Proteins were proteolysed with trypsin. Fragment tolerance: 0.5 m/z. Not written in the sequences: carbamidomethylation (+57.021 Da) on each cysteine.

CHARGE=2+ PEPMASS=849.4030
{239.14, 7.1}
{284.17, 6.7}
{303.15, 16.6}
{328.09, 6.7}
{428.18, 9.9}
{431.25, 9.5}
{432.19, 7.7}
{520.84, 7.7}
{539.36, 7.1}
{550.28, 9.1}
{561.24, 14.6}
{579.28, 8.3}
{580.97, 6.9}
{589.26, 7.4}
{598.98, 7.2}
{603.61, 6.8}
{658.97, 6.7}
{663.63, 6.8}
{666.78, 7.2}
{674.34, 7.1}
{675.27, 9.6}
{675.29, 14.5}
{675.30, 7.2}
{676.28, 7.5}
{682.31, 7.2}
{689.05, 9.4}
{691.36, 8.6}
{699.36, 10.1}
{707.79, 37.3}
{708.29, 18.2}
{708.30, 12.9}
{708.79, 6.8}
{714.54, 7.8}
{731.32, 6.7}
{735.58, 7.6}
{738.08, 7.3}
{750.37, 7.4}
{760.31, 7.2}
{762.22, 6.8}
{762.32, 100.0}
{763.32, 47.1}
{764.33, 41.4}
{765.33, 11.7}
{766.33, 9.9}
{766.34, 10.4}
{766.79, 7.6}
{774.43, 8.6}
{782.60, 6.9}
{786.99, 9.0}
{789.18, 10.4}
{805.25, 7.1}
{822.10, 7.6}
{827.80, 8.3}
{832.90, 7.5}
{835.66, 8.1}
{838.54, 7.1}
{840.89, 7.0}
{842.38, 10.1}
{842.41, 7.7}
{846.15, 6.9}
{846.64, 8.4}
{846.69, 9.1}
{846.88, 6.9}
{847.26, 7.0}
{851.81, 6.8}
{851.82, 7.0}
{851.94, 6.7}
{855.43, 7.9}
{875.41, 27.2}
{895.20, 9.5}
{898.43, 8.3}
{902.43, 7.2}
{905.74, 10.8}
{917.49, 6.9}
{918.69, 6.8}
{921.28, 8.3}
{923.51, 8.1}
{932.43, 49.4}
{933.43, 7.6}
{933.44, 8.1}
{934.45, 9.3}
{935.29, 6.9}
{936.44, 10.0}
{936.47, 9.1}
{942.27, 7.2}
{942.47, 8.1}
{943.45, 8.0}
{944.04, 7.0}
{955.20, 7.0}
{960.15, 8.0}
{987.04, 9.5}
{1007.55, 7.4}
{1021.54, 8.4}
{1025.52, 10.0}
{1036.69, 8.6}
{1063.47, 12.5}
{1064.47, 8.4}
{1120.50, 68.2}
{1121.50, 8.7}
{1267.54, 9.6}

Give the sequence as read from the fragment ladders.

With m/z 849.4030 and charge 2+, the precursor has a neutral mass of 1696.791 Da.

Start at 19.018 (water plus a proton) and follow the y series from the C-terminus:
y? 303.15: +284.13 = possibly F + H, or H + M(+15.99), or K/Q + R
y? 432.19: +129.04 = E
y? 561.24: +129.05 = E
y? 675.29: +114.05 = a gap consistent with N, or G + G
y? 762.32: +87.03 = S
y? 875.41: +113.09 = L/I
y? 932.43: +57.02 = G
y? 1063.47: +131.04 = M
y? 1120.50: +57.03 = G
y? 1267.54: +147.04 = a gap consistent with F, or M(+15.99)
What remains between the final y ion and the whole peptide (MH+)? 430.26 = a stretch of undetermined residues

Take a proton (1.007) as the start and read the b series from the N-terminus:
b? 284.17: +283.16 = possibly P + W
b? 431.25: +147.08 = F
b? 766.34: +335.09 = a stretch of undetermined residues
b? 936.44: +170.10 = possibly A + V, or G + L/I

What the steps support is [283.16]F[147.04]GMGLS[114.05]EE[284.13]; they leave the rest open. I and L are not distinguished.

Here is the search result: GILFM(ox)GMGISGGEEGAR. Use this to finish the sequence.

The gap of 283.16 is GIL, calculated 283.190.
The gap of 147.04 is M(ox), calculated 147.035.
The gap of 114.05 is GG, calculated 114.043.
The gap of 284.13 is GAR, calculated 284.160.
Calculated mass 1696.791 Da; observed 1696.791 Da.

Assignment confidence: 98%
Fragment matches: 284.17 is b3, 303.15 is y3, 431.25 is b4, 432.19 is y4, 550.28 is a5, 561.24 is y5, 675.29 is y7, 707.79 is y14++, 762.32 is y8, 763.32 is y8 13C, 766.34 is b7, 875.41 is y9, 932.43 is y10, 933.43 is y10 13C, 936.44 is b9, 1063.47 is y11, 1064.47 is y11 13C, 1120.50 is y12, 1121.50 is y12 13C, 1267.54 is y13